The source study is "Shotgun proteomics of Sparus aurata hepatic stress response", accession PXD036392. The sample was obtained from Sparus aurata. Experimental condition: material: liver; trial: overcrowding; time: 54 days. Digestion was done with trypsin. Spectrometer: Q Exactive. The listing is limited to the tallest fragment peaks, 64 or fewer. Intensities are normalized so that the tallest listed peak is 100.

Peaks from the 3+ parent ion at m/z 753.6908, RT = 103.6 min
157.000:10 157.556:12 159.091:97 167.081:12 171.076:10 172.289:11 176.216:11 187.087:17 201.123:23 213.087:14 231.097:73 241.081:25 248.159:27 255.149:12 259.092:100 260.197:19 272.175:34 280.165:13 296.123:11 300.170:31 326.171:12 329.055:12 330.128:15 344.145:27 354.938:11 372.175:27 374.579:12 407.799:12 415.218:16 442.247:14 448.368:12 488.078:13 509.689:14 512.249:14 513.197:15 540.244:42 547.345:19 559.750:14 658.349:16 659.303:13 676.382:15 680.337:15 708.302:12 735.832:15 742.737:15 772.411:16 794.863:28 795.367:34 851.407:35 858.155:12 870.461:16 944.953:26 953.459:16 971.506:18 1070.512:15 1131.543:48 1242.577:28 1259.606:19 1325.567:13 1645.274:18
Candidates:
- EEIWLDDVQC[Carbamidomethyl]TGHESSLLK - 0.99
Chemical formula: C97H151N25O35S; Calculated monoisotopic mass: 2258.0525 Da; Bonds covered: 11 of 18; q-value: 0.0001; Protein match: Soluble scavenger receptor cysteine-rich domain-containing protein SSC5D (LOC115573554, A0A671VY82); Neutral mass: 2258.051 Da; Order taken from the database: D6-V8, G12-H13, S15-L17, L18-K19
Peak identities: 159.091 is imm(W), 201.123 is internal SL, 231.097 is a2, 241.081 is b2-H2O, 259.092 is b2, 260.197 is y2, 272.175 is internal IW-CO, 300.170 is internal IW, 330.128 is internal DDV, 344.145 is internal LDD, 372.175 is b3, 540.244 is b4-H2O, 547.345 is y5, 676.382 is y6, 794.863 is y14^2, 795.367 is y14^2 isotope, 851.407 is y15^2, 870.461 is y8, 971.506 is y9, 1131.543 is y10, 1242.577 is y11-NH3, 1259.606 is y11